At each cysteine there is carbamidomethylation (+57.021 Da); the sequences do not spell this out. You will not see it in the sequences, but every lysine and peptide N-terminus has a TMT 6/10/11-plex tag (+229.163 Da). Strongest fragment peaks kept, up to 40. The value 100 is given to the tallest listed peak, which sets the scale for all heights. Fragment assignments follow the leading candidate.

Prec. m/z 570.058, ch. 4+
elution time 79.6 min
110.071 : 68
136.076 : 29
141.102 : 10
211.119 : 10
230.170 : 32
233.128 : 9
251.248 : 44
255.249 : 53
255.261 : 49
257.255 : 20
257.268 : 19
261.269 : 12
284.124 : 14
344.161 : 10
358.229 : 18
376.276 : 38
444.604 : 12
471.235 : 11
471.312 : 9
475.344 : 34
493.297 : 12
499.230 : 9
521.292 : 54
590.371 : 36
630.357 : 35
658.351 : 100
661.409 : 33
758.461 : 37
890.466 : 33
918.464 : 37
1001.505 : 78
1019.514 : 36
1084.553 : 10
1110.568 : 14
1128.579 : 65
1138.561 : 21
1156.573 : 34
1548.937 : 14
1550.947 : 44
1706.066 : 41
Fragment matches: y1 = 376.28 | y2 = 475.34 | y3 = 590.37 | y4 = 661.41 | y5 = 758.46 | b2 = 358.23 | b3 = 521.29 | b4 = 658.35 | b6 = 918.46 | b7 = 1019.51 | b8 = 1156.57 | b7-18 = 1001.51 | b8-18 = 1138.56 | a3 = 493.30 | a4 = 630.36 | a6 = 890.47 | a8 = 1128.58 | int PAD = 284.12 | int HPYT = 499.23 | imm(H) = 110.07 | imm(Y) = 136.08 | intact tag = 230.17
First choice: GAYHPYTHVYTPADVK [99%]
PTMs: only the fixed ones
Chemical formula: C101[13C]8H159N23[15N]2O28
Monoisotopic mass: 2276.1995 Da
Backbone bonds with an ion: 11 of 15
Order not fixed by the main ion series: G1-A2, P5-Y6, V9-T11

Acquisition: Taxonomy: Cyprinodon variegatus. Liver proteins extracted in urea/thiourea/CHAPS by sonication, acetone precipitated, trypsin digested, TMT10-plex labelled, pooled, high-pH reversed-phase fractionated into 8 fractions; nanoLC (EASY-nLC) ESI-MS/MS on LTQ Orbitrap Elite. Conditions of this sample: run type: fraction series; material: liver; sex: male; TMT mix: 5 ethinyl estradiol 100 ng/L pools and 5 solvent control (DMSO) pools; time: 7 days exposure. The sample was digested using trypsin. Data were collected on LTQ Orbitrap Elite.